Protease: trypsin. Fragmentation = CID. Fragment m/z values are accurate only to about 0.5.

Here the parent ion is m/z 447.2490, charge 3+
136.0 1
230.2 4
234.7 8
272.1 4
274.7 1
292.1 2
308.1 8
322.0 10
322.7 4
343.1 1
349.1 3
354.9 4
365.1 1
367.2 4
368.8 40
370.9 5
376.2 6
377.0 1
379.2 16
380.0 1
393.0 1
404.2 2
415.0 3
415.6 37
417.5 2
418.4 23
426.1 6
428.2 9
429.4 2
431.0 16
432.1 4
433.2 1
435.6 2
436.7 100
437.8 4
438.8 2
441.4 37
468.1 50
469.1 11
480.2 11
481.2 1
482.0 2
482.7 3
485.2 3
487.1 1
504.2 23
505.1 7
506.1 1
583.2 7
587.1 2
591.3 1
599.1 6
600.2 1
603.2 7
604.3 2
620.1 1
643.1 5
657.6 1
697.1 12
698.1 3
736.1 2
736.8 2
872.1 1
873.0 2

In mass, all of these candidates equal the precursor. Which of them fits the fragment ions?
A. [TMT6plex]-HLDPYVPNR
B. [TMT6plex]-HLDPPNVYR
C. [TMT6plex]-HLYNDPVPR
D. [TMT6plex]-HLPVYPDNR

The peptide is [TMT6plex]-HLYNDPVPR (C). The counts of b and y ions that match are 7 for A, 5 for B, 18 for C and 7 for D.

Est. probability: 0.99
Ions assigned:
y2 272.1
y3 370.9
y4 468.1
y4^2 234.7
y6 697.1
y6^2 349.1
y7^2 431.0
b1 367.2
b2 480.2
b3 643.1
b3^2 322.0
b4^2 379.2
b5^2 436.7
b6^2 485.2
b5-NH3^2 or b5-H2O^2 428.2
prec-H2O^3 441.4
y4 isotope 469.1
b2 isotope 481.2
y6 isotope 698.1